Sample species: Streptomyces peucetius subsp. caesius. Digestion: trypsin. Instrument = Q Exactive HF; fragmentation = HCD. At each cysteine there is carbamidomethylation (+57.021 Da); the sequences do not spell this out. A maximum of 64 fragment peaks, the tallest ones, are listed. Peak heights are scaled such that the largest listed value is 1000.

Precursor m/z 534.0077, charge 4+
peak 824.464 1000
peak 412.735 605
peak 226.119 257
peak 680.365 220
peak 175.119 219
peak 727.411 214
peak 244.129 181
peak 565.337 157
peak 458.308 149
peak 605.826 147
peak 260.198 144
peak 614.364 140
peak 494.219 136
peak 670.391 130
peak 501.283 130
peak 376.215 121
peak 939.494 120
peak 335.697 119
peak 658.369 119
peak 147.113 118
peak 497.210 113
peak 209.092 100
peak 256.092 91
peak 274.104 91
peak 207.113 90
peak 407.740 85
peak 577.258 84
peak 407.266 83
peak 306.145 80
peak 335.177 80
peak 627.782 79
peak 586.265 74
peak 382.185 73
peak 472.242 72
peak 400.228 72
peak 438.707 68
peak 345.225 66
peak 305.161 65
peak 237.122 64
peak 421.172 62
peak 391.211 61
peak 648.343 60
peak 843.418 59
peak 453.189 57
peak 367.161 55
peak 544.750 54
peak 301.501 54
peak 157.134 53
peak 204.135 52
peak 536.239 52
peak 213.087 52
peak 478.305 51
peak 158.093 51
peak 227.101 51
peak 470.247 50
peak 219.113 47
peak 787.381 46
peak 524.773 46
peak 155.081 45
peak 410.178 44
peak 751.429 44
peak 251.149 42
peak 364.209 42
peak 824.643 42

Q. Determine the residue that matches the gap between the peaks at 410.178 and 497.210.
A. Observed 87.032, residue mass 87.032, matched to serine (S).

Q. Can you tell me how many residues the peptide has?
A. A total of 20 residues.

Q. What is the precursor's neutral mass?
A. It comes to 2132.002 Da, via (m/z − 1.00728) × 4.

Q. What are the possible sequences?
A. SANHSPAGHQTTTYDSAFLK 99%

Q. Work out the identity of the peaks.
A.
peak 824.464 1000 ?
peak 412.735 605 ?
peak 226.119 257 PAG internal
peak 680.365 220 y(6)
peak 175.119 219 ?
peak 727.411 214 ?
peak 244.129 181 ?
peak 565.337 157 y(5)
peak 458.308 149 ?
peak 605.826 147 ?
peak 260.198 144 y(2)
peak 614.364 140 ?
peak 494.219 136 b(10)^2
peak 670.391 130 ?
peak 501.283 130 ?
peak 376.215 121 ?
peak 939.494 120 ?
peak 335.697 119 ?
peak 658.369 119 ?
peak 147.113 118 y(1)
peak 497.210 113 b(5)
peak 209.092 100 ?
peak 256.092 91 b(3)-NH3
peak 274.104 91 DSA internal
peak 207.113 90 ?
peak 407.740 85 ?
peak 577.258 84 ?
peak 407.266 83 y(3)
peak 306.145 80 SAF internal
peak 335.177 80 ?
peak 627.782 79 ?
peak 586.265 74 b(12)-H2O^2
peak 382.185 73 a(4)
peak 472.242 72 ?
peak 400.228 72 ?
peak 438.707 68 ?
peak 345.225 66 ?
peak 305.161 65 ?
peak 237.122 64 ?
peak 421.172 62 DSAF internal
peak 391.211 61 ?
peak 648.343 60 ?
peak 843.418 59 y(7)
peak 453.189 57 ?
peak 367.161 55 ?
peak 544.750 54 b(11)^2
peak 301.501 54 ?
peak 157.134 53 ?
peak 204.135 52 y(3)^2
peak 536.239 52 b(11)-NH3^2
peak 213.087 52 ?
peak 478.305 51 y(4)
peak 158.093 51 ?
peak 227.101 51 ?
peak 470.247 50 ?
peak 219.113 47 ?
peak 787.381 46 ?
peak 524.773 46 ?
peak 155.081 45 ?
peak 410.178 44 b(4)
peak 751.429 44 ?
peak 251.149 42 ?
peak 364.209 42 ?
peak 824.643 42 ?

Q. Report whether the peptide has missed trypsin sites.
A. Missed sites: 0.

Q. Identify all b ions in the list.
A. b4, b5, b10 and b11.

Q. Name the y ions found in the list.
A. y1, y2, y3, y4, y5, y6 and y7.

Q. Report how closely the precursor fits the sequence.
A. Taking 534.0054 as the calculated m/z, the error equals +4.4 ppm.